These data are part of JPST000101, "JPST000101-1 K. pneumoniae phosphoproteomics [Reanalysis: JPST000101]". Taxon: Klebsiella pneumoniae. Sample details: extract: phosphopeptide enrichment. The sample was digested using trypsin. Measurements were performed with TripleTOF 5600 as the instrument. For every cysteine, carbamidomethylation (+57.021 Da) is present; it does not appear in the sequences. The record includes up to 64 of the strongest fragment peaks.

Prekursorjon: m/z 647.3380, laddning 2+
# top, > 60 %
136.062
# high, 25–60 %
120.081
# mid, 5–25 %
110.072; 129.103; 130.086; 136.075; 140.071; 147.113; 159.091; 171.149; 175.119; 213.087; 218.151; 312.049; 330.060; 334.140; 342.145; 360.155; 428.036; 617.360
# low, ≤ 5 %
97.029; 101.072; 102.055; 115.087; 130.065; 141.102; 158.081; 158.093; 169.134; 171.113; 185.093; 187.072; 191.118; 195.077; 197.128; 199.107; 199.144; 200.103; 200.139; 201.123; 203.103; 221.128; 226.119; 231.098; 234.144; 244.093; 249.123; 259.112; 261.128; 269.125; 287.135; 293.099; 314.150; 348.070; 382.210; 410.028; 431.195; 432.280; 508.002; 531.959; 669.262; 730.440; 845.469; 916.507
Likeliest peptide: ETFADIGQTIAK, 0.99
Molecular formula: C57H92N14O20
Theoretical neutral mass: 1292.6612 Da
Precursor mass error: +0.2 ppm
Backbone bonds with an ion: 8 of 11
Marked peaks: immonium Q 101.072, a1 102.055, immonium F 120.081, y1-H2O 129.103, y1-NH3 130.086, y1 147.113, y2-H2O 200.139, y2-NH3 201.123, a2 203.103, b2-H2O 213.087, y2 218.151, b2 231.098, int(GQT-H2O) 269.125, int(GQT) 287.135, int(FAD) 334.140, b3-H2O 360.155, b4-H2O 431.195, y4 432.280, y6 617.360, y7 730.440, y8 845.469, y9 916.507